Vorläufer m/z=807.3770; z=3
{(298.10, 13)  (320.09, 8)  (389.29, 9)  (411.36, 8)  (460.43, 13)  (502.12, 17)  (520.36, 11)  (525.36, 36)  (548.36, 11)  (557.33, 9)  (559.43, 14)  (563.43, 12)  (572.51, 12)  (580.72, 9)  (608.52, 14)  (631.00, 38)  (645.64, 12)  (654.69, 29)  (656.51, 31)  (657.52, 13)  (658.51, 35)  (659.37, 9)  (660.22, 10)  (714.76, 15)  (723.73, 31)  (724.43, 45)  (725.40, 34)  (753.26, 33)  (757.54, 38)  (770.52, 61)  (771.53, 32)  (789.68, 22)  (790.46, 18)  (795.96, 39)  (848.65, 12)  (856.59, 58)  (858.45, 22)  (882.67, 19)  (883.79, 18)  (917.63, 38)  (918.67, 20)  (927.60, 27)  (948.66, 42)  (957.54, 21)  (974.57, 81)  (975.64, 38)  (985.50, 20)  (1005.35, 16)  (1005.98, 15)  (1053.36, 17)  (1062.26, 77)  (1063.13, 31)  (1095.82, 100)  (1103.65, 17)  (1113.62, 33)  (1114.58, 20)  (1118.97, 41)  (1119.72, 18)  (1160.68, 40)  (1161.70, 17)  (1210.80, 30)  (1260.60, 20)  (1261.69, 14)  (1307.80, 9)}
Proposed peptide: K[Label:13C(6)15N(2)]GEGDMVMEQFGEGFNMNIIR[Label:13C(6)15N(4)] (0.99)
Elemental formula: C90[13C]12H160N22[15N]6O33S3
Calculated mass: 2419.1089 Da
Precursor mass error: +0.1 ppm
Backbone bonds with an ion: 14 of 20
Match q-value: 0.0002
Source protein: GMP synthase [glutamine-hydrolyzing] (guaA, A6QE71)
Position in protein: 258-278
Taxon: Staphylococcus aureus
Precursor neutral mass: 2419.109 Da
Explained peaks: {"y3": 411.36, "y4": 525.36, "b10-18(2+)": 548.36, "b10(2+)": 557.33, "b11(2+)": 631.00, "y11(2+)": 654.69, "y5": 656.51, "y5+i": 657.52, "b13(2+)": 723.73, "y6": 770.52, "y6+i": 771.53, "y14(2+)": 848.65, "b8": 856.59, "y7": 917.63, "y7+i": 918.67, "b17(2+)": 948.66, "y8-17 or a9": 957.54, "y8": 974.57, "y8+i": 975.64, "b9": 985.50, "b19(2+)": 1062.26, "y9": 1103.65, "b10": 1113.62, "b10+i": 1114.58, "b20(2+)": 1118.97, "y10": 1160.68, "y10+i": 1161.70, "b11": 1260.60, "b11+i": 1261.69, "y11": 1307.80}

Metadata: Material from Staphylococcus aureus subsp. aureus str. Newman was analysed. Sample conditions: strain: Newman; material: cells; medium: chemically defined medium without methionine; treatment: methionine addition after methionine deprivation; dose: 10 mM methionine. The proteins had been digested by trypsin. The fragment scans are low resolution (about ±0.5 m/z).